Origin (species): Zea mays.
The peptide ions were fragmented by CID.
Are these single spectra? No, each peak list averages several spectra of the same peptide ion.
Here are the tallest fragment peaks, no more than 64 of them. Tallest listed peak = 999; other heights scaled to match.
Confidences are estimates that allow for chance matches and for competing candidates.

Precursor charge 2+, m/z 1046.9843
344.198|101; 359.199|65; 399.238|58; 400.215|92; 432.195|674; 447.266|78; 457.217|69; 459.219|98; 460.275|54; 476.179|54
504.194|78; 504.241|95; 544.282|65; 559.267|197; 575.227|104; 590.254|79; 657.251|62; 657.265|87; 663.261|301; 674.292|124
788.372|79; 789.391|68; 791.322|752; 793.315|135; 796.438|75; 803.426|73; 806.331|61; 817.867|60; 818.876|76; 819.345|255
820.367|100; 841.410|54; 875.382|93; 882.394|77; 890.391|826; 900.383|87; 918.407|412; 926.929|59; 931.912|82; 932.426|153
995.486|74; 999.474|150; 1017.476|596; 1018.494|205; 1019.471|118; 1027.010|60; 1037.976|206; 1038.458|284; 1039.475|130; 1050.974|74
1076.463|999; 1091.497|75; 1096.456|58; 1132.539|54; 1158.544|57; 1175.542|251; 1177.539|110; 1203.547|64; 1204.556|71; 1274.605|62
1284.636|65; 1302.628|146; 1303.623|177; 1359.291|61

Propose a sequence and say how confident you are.
MVLDTGSDVVWVQC[Carbamidomethyl]APC[Carbamidomethyl]R
Conf.: high

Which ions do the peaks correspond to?
344.198 b3, 432.195 y3, 459.219 b4, 663.261 y5, 791.322 y6, 817.867 y14 2+, 819.345 b8, 875.382 y15 2+, 890.391 y7, 900.383 b9-H2O, 918.407 b9, 931.912 y16 2+, 932.426 y16 2+ isotope, 999.474 b10-H2O, 1017.476 b10, 1018.494 b10 isotope, 1037.976 precursor-H2O 2+, 1038.458 precursor-NH3 2+, 1076.463 y8, 1175.542 y9, 1203.547 b11, 1204.556 b11 isotope, 1274.605 y10, 1284.636 b12-H2O, 1302.628 b12, 1303.623 b12 isotope

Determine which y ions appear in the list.
y3, y5, y6, y7, y8, y9, y10, y14, y15 and y16.

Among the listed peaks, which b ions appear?
b3, b4, b8, b9, b10, b11 and b12.

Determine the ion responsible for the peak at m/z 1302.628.
For m/z 1302.628, the assignment is b12: the first 12 residues (MVLDTGSDVVWV), charge 1+.